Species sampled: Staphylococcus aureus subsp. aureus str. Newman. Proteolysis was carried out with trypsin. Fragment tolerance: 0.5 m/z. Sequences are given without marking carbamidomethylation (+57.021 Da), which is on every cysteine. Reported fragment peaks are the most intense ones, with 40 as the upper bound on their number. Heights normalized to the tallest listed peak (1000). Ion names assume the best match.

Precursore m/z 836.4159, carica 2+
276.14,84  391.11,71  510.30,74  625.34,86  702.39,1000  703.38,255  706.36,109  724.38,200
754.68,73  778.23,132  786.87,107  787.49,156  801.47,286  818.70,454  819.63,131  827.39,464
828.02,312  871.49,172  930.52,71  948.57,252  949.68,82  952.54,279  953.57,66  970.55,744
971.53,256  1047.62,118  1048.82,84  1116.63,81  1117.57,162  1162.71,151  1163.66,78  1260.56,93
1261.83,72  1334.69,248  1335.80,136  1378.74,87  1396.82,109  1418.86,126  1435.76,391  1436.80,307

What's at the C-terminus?
Lysine (K).

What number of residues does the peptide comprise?
Number of residues: 15.

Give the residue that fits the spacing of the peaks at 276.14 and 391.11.
Delta = 114.97; match: aspartate (D) (residue mass 115.03).

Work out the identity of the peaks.
y2 276.14, y3 391.11, y6 702.39, y7 801.47, y8 948.57, y9 1047.62, y10 1162.71, y12 1334.69, y13 1435.76, y14++ 786.87, b5 510.30, b6 625.34, b7 724.38, b8 871.49, b9 970.55, b13 1396.82, y8-H2O 930.52, y11-NH3 1260.56, b7-H2O 706.36, b9-H2O 952.54, b13-H2O 1378.74, precursor-H2O++ 827.39, y6 iso1 703.38, y8 iso1 949.68, b9-H2O iso1 953.57, b9 iso1 971.53, y9 iso1 1048.82, y10 iso1 1163.66, y12 iso1 1335.80, y13 iso1 1436.80

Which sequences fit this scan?
VHTGDDVFVPTIDEK [99%]

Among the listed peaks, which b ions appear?
b5, b6, b7, b8, b9 and b13.

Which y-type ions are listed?
y2, y3, y6, y7, y8, y9, y10, y12, y13 and y14.

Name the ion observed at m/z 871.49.
That peak, m/z 871.49, is b8: the first 8 residues (VHTGDDVF), charge 1+.

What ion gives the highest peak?
The peak at m/z 702.39 is assigned to y6, which represents the last 6 residues (PTIDEK), charge 1+.